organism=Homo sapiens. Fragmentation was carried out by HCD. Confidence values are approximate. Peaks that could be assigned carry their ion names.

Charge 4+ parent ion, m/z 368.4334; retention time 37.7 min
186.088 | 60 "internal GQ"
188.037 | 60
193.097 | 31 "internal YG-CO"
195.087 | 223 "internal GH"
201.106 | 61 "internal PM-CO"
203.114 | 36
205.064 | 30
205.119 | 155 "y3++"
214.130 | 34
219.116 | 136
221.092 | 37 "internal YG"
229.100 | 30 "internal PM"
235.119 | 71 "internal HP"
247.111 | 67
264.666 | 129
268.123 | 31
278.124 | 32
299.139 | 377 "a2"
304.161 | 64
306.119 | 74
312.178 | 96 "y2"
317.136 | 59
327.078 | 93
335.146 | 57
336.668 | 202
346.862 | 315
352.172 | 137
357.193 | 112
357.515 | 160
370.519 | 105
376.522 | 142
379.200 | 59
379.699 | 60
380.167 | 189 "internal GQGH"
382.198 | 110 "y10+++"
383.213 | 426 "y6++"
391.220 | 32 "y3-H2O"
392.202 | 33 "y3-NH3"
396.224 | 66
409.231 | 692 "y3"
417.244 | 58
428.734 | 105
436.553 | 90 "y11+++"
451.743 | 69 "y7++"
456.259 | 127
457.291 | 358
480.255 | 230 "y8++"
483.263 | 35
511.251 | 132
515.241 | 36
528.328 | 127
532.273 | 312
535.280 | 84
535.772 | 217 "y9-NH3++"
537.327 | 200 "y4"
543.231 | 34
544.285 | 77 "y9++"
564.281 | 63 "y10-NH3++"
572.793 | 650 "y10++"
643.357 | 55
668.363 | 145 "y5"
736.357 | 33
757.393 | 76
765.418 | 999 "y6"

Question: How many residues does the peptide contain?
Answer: The peptide is 12 residues long.

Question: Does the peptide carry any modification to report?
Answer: The answer is no.

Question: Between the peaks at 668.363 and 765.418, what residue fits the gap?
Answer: The separation is 97.055, consistent with proline (P) at residue mass 97.053.

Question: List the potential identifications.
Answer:
* YYGQGHPMKPHR, confident, 99%

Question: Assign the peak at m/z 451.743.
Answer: m/z 451.743 = y7++; the last 7 residues (HPMKPHR), charge 2+.

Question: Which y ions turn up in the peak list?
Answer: y2, y3, y4, y5, y6, y7, y8, y9, y10 and y11.

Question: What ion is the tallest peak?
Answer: It is y6 at m/z 765.418: the last 6 residues (PMKPHR), charge 1+.